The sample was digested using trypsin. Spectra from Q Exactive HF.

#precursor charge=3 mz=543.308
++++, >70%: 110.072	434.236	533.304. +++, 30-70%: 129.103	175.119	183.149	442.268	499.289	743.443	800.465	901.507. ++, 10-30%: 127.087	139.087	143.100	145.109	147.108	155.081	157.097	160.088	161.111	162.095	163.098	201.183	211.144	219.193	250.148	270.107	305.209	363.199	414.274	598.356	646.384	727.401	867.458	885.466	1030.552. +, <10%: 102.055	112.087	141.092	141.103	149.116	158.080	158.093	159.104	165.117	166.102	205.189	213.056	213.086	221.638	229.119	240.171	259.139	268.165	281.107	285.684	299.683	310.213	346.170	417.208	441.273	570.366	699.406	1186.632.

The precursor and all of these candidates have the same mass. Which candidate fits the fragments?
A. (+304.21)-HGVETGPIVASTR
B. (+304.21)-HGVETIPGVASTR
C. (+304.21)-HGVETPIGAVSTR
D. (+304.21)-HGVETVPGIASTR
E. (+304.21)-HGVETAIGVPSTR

Which one? A, (+304.21)-HGVETGPIVASTR.

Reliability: 99%
Marked peaks:
mz,ion
175.119,y(1)
363.199,y(3)
434.236,y(4)
533.304,y(5)
646.384,y(6)
743.443,y(7)
800.465,y(8)
901.507,y(9)
1030.552,y(10)
1186.632,y(12)
442.268,b(1)
221.638,b(1)^2
499.289,b(2)
250.148,b(2)^2
598.356,b(3)
299.683,b(3)^2
727.401,b(4)
885.466,b(6)
158.093,y(1)-NH3
259.139,y(2)-NH3
346.170,y(3)-NH3
417.208,y(4)-NH3
867.458,b(6)-H2O
414.274,a(1)
570.366,a(3)
699.406,a(4)
127.087,int GP-CO
129.103,int GV-CO
155.081,int GP
157.097,int GV
183.149,int PI-CO
211.144,int PI
229.119,int VE
268.165,int GPI
310.213,int PIV
102.055,immonium E
110.072,immonium H
112.087,immonium R-NH3
305.209,cleaved tag